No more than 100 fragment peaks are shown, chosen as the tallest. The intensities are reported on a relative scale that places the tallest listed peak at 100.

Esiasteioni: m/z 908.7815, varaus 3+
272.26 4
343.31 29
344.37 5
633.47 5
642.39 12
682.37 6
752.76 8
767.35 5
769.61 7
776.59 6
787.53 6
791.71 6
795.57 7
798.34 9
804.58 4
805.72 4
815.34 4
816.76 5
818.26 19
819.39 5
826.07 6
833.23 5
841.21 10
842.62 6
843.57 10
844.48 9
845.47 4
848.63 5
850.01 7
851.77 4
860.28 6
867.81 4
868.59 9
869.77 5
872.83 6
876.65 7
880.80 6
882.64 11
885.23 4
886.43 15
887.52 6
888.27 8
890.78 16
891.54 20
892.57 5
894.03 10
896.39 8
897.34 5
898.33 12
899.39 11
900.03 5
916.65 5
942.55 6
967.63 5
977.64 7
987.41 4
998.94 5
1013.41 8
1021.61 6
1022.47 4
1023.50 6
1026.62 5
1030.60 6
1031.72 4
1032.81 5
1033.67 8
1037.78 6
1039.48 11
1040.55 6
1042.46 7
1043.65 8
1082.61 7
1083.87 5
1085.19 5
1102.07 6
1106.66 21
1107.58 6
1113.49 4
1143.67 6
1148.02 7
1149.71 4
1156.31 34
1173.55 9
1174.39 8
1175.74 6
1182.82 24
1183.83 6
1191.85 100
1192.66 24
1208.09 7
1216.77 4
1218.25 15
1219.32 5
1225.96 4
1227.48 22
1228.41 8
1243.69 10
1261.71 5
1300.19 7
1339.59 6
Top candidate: TATITYTDTAGNESNSAIASLEVAAPR
Match confidence: 90%
Lower-ranked matches: none in contention
PTMs: none; Elemental formula: C114H186N32O45; Matched intensity: 34%; Bond coverage: 9 of 26; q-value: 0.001; Neutral mass: 2723.323 Da; Order taken from the database: T1-A10, G11-E13, S14-A17, I18-A19, S20-L21, P26-R27
Ions assigned: 272.26 is y2, 343.31 is y3, 642.39 is y6, 842.62 is y8, 843.57 is y17^2+, 1026.62 is y10, 1039.48 is b10, 1040.55 is b10 iso1, 1106.66 is b22^2+, 1156.31 is b23^2+, 1182.82 is b24-H2O^2+, 1191.85 is b24^2+, 1218.25 is b25-H2O^2+, 1227.48 is b25^2+, 1339.59 is b13

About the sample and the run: Organisms in this study: Bathymodiolus thermophilus and Bathymodiolus azoricus. Sample conditions: material: gill tissue. Peptides were generated by digestion with trypsin. Fragment masses are of low resolution, good to about 0.5 m/z.